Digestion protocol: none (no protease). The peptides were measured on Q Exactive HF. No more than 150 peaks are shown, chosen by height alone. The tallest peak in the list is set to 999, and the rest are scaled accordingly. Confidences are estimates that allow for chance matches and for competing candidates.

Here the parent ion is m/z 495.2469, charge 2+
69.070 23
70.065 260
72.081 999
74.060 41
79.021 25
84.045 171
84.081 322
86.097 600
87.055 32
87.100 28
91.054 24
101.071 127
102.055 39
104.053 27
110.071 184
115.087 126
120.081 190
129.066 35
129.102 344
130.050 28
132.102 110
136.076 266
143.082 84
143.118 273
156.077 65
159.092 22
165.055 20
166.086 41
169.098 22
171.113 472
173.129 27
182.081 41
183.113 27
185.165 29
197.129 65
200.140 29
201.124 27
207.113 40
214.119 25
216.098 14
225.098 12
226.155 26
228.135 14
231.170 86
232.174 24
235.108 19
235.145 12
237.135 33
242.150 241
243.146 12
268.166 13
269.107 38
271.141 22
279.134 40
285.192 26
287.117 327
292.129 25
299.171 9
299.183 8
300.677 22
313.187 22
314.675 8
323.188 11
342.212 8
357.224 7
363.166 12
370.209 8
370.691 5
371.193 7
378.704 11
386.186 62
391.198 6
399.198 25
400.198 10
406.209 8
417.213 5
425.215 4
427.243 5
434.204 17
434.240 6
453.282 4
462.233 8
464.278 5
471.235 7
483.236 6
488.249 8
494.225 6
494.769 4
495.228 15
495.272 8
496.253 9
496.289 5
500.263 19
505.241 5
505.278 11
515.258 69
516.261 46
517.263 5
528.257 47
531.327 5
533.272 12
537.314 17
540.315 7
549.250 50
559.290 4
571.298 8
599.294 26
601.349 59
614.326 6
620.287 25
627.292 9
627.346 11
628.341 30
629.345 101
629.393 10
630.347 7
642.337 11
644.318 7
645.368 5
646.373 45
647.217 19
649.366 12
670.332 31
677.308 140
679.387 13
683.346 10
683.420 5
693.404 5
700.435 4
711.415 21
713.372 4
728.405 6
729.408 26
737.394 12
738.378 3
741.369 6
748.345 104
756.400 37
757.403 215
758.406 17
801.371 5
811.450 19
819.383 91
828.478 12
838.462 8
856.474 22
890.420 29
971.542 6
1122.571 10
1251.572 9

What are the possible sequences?
VAAAGAYVHM (secure, 99%)

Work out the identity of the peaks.
72.08 → imm. V
171.11 → b2
287.12 → y2
143.12 → a2
136.08 → imm. Y
242.15 → b3
110.07 → imm. H
677.31 → y6
101.07 → internal AG-CO
115.09 → internal AA-CO
748.35 → y7
819.38 → y8
143.08 → internal AA
386.19 → y3
549.25 → y4
269.11 → y2-H2O
129.07 → internal AG
237.14 → internal VH
890.42 → y9
104.05 → imm. M
285.19 → a4
214.12 → internal AAA
292.13 → internal GAY
620.29 → y5
271.14 → internal AAAG
313.19 → b4
400.20 → internal YVH
342.21 → a5
370.21 → b5
471.24 → internal AYVH
391.20 → internal GAYV
Probably co-isolated: FSQSSLALH, 2+, precursor 495.26. Ions: y1 156.08, b2 235.11, b3 363.17, y4 453.28, y5 540.32, y6 627.35